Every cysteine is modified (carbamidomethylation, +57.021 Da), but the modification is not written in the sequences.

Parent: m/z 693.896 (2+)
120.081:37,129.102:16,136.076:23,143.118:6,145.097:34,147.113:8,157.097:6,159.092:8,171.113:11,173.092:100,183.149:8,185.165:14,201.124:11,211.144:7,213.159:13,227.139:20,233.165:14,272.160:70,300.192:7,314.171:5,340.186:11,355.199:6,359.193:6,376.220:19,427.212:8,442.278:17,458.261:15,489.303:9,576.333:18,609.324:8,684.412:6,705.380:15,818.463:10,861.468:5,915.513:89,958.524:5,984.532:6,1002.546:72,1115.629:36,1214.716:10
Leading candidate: TAVLSPLESLTQK
Match confidence: confident
Modified residues: none
Formula: C61H107N15O21
Calculated monoisotopic mass: 1385.7766 Da
Share of listed intensity explained: 77%
Organism: Streptococcus mutans
Neutral mass: 1385.777 Da
Residues the ladder does not order: T1-A2, T11-Q12
Assigned peaks:
129.102 y1-H2O
143.118 int AV-CO
145.097 a2
147.113 y1
171.113 int AV
173.092 b2
183.149 int PL-CO
185.165 int VL-CO
201.124 int LS
211.144 int PL
213.159 int VL
272.160 b3
300.192 int VLS
340.186 int PLE
359.193 y3-NH3
376.220 y3
458.261 y8++
489.303 y4
576.333 y5
705.380 y6
818.463 y7
915.513 y8
984.532 y9-H2O
1002.546 y9
1115.629 y10

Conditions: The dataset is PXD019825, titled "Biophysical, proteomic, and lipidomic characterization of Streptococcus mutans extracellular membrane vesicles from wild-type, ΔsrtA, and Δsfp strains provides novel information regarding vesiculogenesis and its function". The sample under study is from Streptococcus mutans serotype C. The sample: material: cytoplasmic membrane; medium: Terleckyj defined medium; genotype: srtA deletion. The digestion used trypsin. Which instrument? Q Exactive HF.